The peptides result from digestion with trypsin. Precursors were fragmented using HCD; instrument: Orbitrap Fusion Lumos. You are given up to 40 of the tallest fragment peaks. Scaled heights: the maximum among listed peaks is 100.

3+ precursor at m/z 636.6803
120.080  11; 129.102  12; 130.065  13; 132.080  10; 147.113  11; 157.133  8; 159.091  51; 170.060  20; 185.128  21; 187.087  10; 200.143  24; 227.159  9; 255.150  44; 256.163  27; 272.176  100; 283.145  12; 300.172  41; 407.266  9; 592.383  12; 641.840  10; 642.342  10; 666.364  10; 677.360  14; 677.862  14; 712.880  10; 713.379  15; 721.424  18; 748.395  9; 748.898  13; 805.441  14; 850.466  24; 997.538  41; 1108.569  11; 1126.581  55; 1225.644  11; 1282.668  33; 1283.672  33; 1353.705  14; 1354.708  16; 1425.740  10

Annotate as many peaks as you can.
120.080 [imm(F)] | 129.102 [y1-H2O] | 147.113 [y1] | 157.133 [int(LA-CO)] | 159.091 [imm(W)] | 185.128 [int(LA)] | 272.176 [a2] | 300.172 [b2] | 407.266 [y3] | 592.383 [y4] | 641.840 [y10 2+] | 642.342 [y10 2+ iso1] | 677.360 [y11 2+] | 677.862 [y11 2+ iso1] | 712.880 [y12 2+] | 713.379 [y12 2+ iso1] | 721.424 [y5] | 748.395 [y13 2+] | 748.898 [y13 2+ iso1] | 850.466 [y6] | 997.538 [y7] | 1108.569 [y8-H2O] | 1126.581 [y8] | 1225.644 [y9] | 1282.668 [y10] | 1283.672 [y10 iso1] | 1353.705 [y11] | 1354.708 [y11 iso1]

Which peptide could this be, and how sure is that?
WLLAAAGVEFEEK[Carbamidomethyl]FLK (0.90)

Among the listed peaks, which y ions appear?
y1, y3, y4, y5, y6, y7, y8, y9, y10, y11, y12 and y13.

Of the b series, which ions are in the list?
b2.